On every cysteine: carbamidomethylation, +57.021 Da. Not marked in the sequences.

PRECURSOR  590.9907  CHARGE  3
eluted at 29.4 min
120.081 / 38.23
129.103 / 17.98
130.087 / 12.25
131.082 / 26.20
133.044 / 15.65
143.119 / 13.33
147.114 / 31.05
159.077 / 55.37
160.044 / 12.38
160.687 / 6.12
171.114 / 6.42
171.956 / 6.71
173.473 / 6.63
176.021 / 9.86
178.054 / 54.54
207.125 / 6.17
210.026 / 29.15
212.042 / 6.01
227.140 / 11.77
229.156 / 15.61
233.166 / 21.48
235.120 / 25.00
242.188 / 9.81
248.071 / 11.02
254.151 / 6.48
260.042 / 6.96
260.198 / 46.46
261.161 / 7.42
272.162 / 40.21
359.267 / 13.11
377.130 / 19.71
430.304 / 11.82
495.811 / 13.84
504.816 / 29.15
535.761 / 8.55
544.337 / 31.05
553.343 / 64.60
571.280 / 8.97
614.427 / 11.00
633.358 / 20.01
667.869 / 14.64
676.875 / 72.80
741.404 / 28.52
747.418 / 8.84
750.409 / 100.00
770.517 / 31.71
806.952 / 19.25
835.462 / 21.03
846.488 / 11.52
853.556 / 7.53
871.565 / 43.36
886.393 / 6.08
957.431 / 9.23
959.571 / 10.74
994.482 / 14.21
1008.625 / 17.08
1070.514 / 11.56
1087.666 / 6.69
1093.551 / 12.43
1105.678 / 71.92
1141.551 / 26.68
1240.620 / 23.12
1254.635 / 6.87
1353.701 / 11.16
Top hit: TGLFSCPHTGVALAVLK (secure, 99%)
Modified residues: only the fixed ones
Elemental formula: C80H131N21O22S
Calculated mass: 1769.9498 Da
Matched intensity: 74%
Bonds covered: 14 of 16
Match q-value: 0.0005
From protein: Threonine synthase (KsCSTR_15440, Q1Q1K9)
Position in protein: 358-374
Species: Kuenenia stuttgartiensis
Measured neutral mass: 1769.950 Da
Residues whose order the peaks leave open: G10-V11, A12-L13
Matched peaks: 120.081 is imm. F, 129.103 is y1-18, 130.087 is y1-17, 131.082 is a2, 133.044 is imm. C(cam), 143.119 is internal-GL-28, 147.114 is y1, 159.077 is b2, 171.114 is internal-GL, 207.125 is internal-PH-28, 233.166 is internal-LF-28, 235.120 is internal-PH, 242.188 is y2-18, 248.071 is internal-SC, 254.151 is b3-18, 260.198 is y2, 261.161 is internal-LF, 272.162 is b3, 359.267 is y3, 430.304 is y4, 495.811 is y10-18^2, 504.816 is y10^2, 544.337 is y11-18^2, 553.343 is y11^2, 614.427 is y6, 633.358 is y12^2, 667.869 is y13-18^2, 676.875 is y13^2, 741.404 is y14-18^2, 750.409 is y14^2, 770.517 is y8, 806.952 is y15^2, 835.462 is y16^2, 853.556 is y9-18, 871.565 is y9, 1008.625 is y10, 1087.666 is y11-18, 1105.678 is y11

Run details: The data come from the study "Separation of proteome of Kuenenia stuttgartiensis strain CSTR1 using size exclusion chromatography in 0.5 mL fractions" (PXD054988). Source organism: Candidatus Kuenenia stuttgartensis. Conditions of this sample: run type: fraction series; strain: CSTR1; material: cell extract; extract: size exclusion fraction F17 (0.5 mL); fraction: F17. The digesting enzyme was trypsin. Spectra were recorded on Orbitrap Fusion using HCD fragmentation.